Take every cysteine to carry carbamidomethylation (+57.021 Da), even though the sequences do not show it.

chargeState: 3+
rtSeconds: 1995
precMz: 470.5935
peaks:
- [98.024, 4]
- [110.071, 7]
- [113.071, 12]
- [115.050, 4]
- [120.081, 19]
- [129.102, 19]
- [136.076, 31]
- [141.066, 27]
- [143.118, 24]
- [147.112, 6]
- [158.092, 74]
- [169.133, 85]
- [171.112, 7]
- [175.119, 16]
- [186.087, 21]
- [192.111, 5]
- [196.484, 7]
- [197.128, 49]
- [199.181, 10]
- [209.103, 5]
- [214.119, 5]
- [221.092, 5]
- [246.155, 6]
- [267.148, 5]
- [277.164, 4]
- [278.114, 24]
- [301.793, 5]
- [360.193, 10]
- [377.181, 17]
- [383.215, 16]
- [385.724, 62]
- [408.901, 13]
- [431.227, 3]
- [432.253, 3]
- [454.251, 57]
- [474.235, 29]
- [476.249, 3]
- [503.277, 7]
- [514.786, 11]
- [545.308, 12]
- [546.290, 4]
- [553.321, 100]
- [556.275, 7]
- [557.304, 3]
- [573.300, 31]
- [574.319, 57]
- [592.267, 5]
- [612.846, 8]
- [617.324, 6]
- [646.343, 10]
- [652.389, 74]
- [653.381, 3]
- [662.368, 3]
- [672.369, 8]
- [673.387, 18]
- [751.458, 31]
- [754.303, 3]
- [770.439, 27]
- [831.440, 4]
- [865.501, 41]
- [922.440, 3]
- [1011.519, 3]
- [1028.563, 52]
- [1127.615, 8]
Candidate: NAPVYNVVVAHAR
Reliability: 0.99
Chemical formula: C63H100N20O17 | Intensity explained: 70% | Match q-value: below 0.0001 | Protein: Mitochondrial ribosomal protein S16 (SMACR_08494, A0A8S8ZQ73) | Organism: Sordaria macrospora | Neutral mass: 1408.759 Da | Residues whose order the peaks leave open: N1-A2, P3-V4
Explained peaks: 110.071 [H immonium]; 136.076 [Y immonium]; 143.118 [VA-CO internal]; 158.092 [a2+]; 169.133 [PV-CO internal]; 171.112 [VA internal]; 175.119 [y1+]; 186.087 [b2+]; 192.111 [y3++]; 197.128 [PV internal]; 209.103 [AH internal]; 214.119 [NV internal]; 246.155 [y2+]; 277.164 [y5++]; 278.114 [YN internal]; 360.193 [PVY internal]; 377.181 [VYN internal]; 383.215 [y3+]; 408.901 [y11+++]; 431.227 [APVY internal]; 454.251 [y4+]; 474.235 [PVYN internal]; 476.249 [VYNV internal]; 514.786 [y9++]; 553.321 [y5+]; 573.300 [PVYNV internal]; 612.846 [y11++]; 652.389 [y6+]; 672.369 [PVYNVV internal]; 751.458 [y7+]; 865.501 [y8+]; 1028.563 [y9+]

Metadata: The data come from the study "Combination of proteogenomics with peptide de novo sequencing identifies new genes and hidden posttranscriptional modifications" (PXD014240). The sample originates from Sordaria macrospora. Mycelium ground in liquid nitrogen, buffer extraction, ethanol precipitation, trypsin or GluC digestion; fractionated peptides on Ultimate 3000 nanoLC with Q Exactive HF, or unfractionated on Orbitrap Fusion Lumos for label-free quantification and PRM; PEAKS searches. Experimental condition: strain: R19027 (wild type); genotype: wild type; genome: PRJNA391581; material: mycelium; time: 7 days; medium: BMM liquid medium; method: trypsin digestion, pH 8. Cleaved with trypsin.